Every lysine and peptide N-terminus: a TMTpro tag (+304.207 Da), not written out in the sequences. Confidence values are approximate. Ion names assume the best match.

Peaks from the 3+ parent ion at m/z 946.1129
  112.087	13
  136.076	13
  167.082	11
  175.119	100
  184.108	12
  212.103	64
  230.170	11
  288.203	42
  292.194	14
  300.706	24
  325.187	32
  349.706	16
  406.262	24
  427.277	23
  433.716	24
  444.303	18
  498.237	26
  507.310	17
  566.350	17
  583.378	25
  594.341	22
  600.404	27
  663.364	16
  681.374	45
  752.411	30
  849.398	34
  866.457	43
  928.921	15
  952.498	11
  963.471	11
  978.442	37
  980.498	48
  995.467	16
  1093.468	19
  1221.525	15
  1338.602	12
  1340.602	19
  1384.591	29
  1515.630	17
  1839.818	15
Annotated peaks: 112.087 [imm(R-NH3)], 136.076 [imm(Y)], 175.119 [y1], 184.108 [internal-NP-CO], 212.103 [internal-NP], 288.203 [y2], 292.194 [y4-NH3(2+)], 300.706 [y4(2+)], 325.187 [internal-PNL], 349.706 [y5-NH3(2+)], 406.262 [b1], 427.277 [y3-NH3], 433.716 [y6(2+)], 444.303 [y3], 498.237 [y7(2+)], 507.310 [b2], 566.350 [a3], 583.378 [y4-NH3], 594.341 [b3], 600.404 [y4], 663.364 [b4-H2O], 681.374 [b4], 752.411 [b5], 849.398 [y6-NH3], 866.457 [b6], 928.921 [y14(2+)], 952.498 [a7], 963.471 [b7-NH3], 978.442 [y7-NH3], 980.498 [b7], 995.467 [y7], 1093.468 [y8-NH3], 1221.525 [y9-NH3], 1384.591 [y10-NH3], 1515.630 [y11-NH3], 1839.818 [y14-NH3]
Top candidate: TTSSANNPNLMYQDEC[Trioxidation]DRRLR
Probability: 90%
Modified residues: trioxidation on C16
Precursor error: -1.1 ppm
Matched intensity: 95%
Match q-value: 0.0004
Protein: Probable ATP-dependent RNA helicase DDX17 (DDX17, Q92841)
Protein positions: 569-589
Protein's organism: Homo sapiens
Stretches of unproven order: P8-D14, C16-D17

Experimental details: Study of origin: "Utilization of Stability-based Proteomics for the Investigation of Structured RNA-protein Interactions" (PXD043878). The specimen is from Homo sapiens. The proteins were cleaved with trypsin. Instrument = Orbitrap Exploris 480; fragmentation = HCD.